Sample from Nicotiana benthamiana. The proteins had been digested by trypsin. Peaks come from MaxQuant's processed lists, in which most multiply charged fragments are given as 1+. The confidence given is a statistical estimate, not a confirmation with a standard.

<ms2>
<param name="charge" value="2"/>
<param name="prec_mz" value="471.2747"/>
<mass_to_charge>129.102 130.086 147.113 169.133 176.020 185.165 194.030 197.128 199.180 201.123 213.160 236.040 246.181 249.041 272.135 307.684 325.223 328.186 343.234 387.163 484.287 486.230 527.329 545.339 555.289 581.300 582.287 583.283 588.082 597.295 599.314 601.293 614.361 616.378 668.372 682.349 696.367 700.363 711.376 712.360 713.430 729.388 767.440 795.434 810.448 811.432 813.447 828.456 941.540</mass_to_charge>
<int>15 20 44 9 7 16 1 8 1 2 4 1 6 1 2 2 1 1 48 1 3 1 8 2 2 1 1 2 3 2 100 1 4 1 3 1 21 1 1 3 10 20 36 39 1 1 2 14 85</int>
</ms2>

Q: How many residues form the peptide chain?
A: Length: 8 residues.

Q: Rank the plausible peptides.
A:
1. LVDRDPVK (0.99)

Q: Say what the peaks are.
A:
| m/z | ion |
|---|---|
| 147.113 | y1 |
| 246.181 | y2 |
| 343.234 | y3 |
| 614.361 | y5 |
| 307.684 | y5++ |
| 729.388 | y6 |
| 828.456 | y7 |
| 213.160 | b2 |
| 328.186 | b3 |
| 484.287 | b4 |
| 599.314 | b5 |
| 696.367 | b6 |
| 795.434 | b7 |
| 129.102 | y1-H2O |
| 130.086 | y1-NH3 |
| 325.223 | y3-H2O |
| 711.376 | y6-H2O |
| 712.360 | y6-NH3 |
| 810.448 | y7-H2O |
| 811.432 | y7-NH3 |
| 581.300 | b5-H2O |
| 582.287 | b5-NH3 |
| 185.165 | a2 |
| 668.372 | a6 |
| 767.440 | a7 |
| 941.540 | precursor |
| 169.133 | internal PV-CO |
| 197.128 | internal PV |
| 272.135 | internal DR |
| 387.163 | internal DRD |
| 486.230 | internal VDRD |

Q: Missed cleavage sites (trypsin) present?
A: Yes; the enzyme missed 1, after R4.

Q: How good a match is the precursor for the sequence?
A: The m/z calculates to 471.2744, so the error is +0.7 ppm.